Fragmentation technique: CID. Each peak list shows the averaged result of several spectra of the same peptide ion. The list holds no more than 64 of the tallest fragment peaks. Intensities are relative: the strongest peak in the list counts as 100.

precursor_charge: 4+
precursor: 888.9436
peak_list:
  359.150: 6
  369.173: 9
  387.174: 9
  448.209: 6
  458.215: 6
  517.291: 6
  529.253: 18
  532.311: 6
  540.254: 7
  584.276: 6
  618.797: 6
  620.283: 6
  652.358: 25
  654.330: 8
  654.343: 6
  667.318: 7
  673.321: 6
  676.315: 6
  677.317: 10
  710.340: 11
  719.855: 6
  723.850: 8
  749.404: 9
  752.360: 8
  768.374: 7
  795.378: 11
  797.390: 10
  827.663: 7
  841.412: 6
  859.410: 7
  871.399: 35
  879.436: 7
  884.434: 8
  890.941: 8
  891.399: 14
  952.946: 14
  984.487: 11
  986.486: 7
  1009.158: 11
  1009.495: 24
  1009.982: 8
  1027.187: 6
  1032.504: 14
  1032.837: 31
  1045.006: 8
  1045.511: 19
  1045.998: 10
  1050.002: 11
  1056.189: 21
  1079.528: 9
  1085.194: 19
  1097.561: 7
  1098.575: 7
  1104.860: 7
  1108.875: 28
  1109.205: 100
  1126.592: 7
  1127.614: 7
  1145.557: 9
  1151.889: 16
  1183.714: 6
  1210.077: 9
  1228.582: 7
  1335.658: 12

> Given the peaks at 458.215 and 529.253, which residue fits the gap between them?
Gap: 71.038 | Match: alanine (A) | Residue mass: 71.037

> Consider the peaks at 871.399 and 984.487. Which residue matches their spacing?
The peaks are 113.088 apart, matching leucine or isoleucine (L/I) with residue mass 113.084.

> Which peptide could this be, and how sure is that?
1. VEASAADLQHIESIALDTVSFEELLGHC(cam)GEALK | secure

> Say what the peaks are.
1109.205 is y31³⁺+i, 871.399 is y8, 1032.837 is y28³⁺+i, 1108.875 is y31³⁺, 1009.495 is y18²⁺, 1056.189 is y29³⁺, 1045.511 is y19²⁺+i, 1085.194 is y30³⁺, 529.253 is b6, 1151.889 is y32³⁺, 952.946 is y17²⁺, 1032.504 is y28³⁺, 984.487 is y9, 795.378 is y14²⁺, 1045.998 is y19²⁺+2i, 677.317 is y6, 369.173 is b4-H2O, 723.850 is b14-H2O²⁺, 1009.982 is y18²⁺+i, 884.434 is prec-H2O⁴⁺, 1045.006 is y19²⁺, 1098.575 is y10+i, 667.318 is b13-H2O²⁺, 768.374 is b15²⁺, 1228.582 is b23²⁺, 1097.561 is y10, 517.291 is y5, 458.215 is b5, 673.321 is y18³⁺, 359.150 is internal EASA, 676.315 is b13²⁺

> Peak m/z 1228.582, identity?
At m/z 1228.582 the ion is b23²⁺, which denotes the first 23 residues (VEASAADLQHIESIALDTVSFEE), charge 2+.

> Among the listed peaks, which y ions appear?
y5, y6, y8, y9, y10, y14, y17, y18, y19, y28, y29, y30, y31 and y32.